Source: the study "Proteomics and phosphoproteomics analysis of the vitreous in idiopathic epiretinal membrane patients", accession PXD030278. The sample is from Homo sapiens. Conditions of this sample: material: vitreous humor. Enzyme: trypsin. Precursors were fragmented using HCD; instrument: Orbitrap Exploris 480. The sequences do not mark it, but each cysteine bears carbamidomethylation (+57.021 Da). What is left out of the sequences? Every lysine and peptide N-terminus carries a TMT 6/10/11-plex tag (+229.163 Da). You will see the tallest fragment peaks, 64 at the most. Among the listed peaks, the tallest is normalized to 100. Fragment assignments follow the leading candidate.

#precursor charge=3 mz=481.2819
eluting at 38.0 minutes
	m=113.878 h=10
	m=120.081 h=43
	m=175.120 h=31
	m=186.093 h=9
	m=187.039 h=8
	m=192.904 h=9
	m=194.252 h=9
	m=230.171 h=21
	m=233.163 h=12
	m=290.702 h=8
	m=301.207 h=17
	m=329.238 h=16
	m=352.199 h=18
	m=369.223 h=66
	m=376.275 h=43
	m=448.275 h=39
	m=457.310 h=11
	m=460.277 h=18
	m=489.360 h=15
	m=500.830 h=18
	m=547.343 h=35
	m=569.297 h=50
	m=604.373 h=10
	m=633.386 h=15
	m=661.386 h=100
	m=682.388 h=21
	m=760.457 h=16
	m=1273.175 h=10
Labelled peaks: 120.081 -> imm. F, 175.120 -> y1, 230.171 -> whole tag, 301.207 -> b1, 352.199 -> y3-17, 369.223 -> y3, 448.275 -> b2, 547.343 -> b3, 661.386 -> b4, 682.388 -> y6, 760.457 -> b5
Top candidate: AFVNVLAEPPR, 99%
Theoretical neutral mass: 1440.8292 Da; Precursor error: -3.7 ppm; Intensity explained: 60%; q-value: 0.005; Protein match: Neuronal cell adhesion molecule (NRCAM, Q92823); Taxon: Homo sapiens; Neutral mass: 1440.824 Da; Peptide ends: one end was not made by the enzyme; Order not fixed by the main ion series: L6-E8